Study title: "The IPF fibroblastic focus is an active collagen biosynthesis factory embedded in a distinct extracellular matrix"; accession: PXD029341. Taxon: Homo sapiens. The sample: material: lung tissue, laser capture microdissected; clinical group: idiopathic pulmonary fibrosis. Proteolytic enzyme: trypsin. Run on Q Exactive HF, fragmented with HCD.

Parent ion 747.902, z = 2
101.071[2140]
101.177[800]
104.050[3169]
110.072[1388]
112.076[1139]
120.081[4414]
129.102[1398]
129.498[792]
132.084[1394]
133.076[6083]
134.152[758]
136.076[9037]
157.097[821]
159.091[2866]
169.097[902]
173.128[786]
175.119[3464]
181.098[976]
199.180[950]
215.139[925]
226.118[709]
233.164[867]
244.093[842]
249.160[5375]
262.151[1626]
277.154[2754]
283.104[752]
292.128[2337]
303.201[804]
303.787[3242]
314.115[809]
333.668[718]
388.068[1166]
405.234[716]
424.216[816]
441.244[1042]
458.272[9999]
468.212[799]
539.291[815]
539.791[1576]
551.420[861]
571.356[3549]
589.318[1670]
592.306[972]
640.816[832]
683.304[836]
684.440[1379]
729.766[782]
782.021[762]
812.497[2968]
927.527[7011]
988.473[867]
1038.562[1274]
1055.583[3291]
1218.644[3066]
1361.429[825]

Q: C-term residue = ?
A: The residue is arginine (R).

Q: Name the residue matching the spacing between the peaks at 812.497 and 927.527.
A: The gap comes to 115.030. The residue that fits is aspartate (D), residue mass 115.027.

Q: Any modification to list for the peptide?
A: None.

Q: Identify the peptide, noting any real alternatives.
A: LYYQDQLLPVSR, firm

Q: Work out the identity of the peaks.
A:
* 101.071 = imm Q
* 136.076 = imm Y
* 175.119 = y1
* 244.093 = int(QD)
* 249.160 = a2
* 262.151 = y2
* 277.154 = b2
* 292.128 = int(YQ)
* 441.244 = y4-NH3
* 458.272 = y4
* 571.356 = y5
* 683.304 = b5
* 684.440 = y6
* 812.497 = y7
* 927.527 = y8
* 1038.562 = y9-NH3
* 1055.583 = y9
* 1218.644 = y10